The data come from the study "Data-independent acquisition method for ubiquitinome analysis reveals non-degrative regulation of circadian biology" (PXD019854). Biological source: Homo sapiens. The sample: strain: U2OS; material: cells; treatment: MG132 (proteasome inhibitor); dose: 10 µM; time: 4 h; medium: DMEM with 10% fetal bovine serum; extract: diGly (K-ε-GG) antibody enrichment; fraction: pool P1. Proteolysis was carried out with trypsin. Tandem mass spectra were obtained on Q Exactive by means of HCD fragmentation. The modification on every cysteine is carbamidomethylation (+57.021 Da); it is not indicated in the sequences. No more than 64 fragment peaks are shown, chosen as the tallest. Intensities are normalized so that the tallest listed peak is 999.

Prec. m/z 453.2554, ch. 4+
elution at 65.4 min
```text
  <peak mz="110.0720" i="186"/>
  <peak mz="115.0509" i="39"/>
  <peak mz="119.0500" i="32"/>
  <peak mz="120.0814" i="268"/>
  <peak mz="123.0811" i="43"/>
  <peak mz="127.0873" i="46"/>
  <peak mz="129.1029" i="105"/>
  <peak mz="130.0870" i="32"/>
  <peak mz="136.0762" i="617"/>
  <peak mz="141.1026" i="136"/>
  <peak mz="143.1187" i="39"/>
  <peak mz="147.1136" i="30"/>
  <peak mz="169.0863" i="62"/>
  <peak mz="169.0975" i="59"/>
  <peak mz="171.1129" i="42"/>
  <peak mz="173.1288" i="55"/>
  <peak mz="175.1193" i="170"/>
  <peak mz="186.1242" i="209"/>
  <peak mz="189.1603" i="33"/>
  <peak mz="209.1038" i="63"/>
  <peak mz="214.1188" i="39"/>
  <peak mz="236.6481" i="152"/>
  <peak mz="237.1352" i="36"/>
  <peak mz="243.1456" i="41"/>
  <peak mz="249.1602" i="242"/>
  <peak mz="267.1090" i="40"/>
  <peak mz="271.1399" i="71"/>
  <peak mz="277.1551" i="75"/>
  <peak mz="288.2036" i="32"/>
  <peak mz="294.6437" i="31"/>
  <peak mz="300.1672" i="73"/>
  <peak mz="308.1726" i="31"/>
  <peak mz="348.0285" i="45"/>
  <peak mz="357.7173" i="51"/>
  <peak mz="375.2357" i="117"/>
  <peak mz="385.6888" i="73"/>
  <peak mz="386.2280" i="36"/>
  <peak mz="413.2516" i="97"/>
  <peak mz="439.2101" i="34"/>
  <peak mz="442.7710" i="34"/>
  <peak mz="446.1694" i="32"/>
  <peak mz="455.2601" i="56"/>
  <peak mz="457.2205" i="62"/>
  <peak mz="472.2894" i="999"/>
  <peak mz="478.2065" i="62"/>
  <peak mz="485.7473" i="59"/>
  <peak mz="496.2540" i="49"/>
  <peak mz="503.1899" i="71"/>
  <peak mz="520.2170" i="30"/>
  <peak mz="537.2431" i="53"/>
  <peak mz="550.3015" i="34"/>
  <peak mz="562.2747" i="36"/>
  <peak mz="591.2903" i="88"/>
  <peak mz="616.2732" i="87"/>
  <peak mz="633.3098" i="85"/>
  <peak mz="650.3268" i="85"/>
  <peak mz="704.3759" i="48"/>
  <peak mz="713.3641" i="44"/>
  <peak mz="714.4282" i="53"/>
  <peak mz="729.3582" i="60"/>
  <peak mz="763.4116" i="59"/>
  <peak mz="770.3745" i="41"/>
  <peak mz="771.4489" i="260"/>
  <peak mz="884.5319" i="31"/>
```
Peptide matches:
- NVEHGIIYIGK[GG]PSLR | 99%
Theoretical neutral mass: 1808.9897 Da
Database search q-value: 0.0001
Species: Homo sapiens
Identified fragments:
y4: 472.2894
immonium Y: 136.0762
y6: 771.4489
int. IY-28: 249.1602
a2: 186.1242
immonium H: 110.0720
y1: 175.1193
y4^2: 236.6481
y3: 375.2357
int. IGK[GG]: 413.2516
b6: 650.3268
int. IY: 277.1551
int. GK[GG]: 300.1672
b7: 763.4116
y4-17: 455.2601
b5: 537.2431
y5: 714.4282
y5^2: 357.7173
int. GI: 171.1129
int. EH: 267.1090
b2: 214.1188
int. GI-28: 143.1187
y6^2: 386.2280
y7^2: 442.7710
y2: 288.2036
y7: 884.5319
int. HGI: 308.1726
b5-17: 520.2170
Further peaks fit a co-eluting peptide: HATFVDGLSIHHSFSR (4+), giving b2 209.1038, b4 457.2205, y4 496.2540, y5 633.3098, y6 770.3745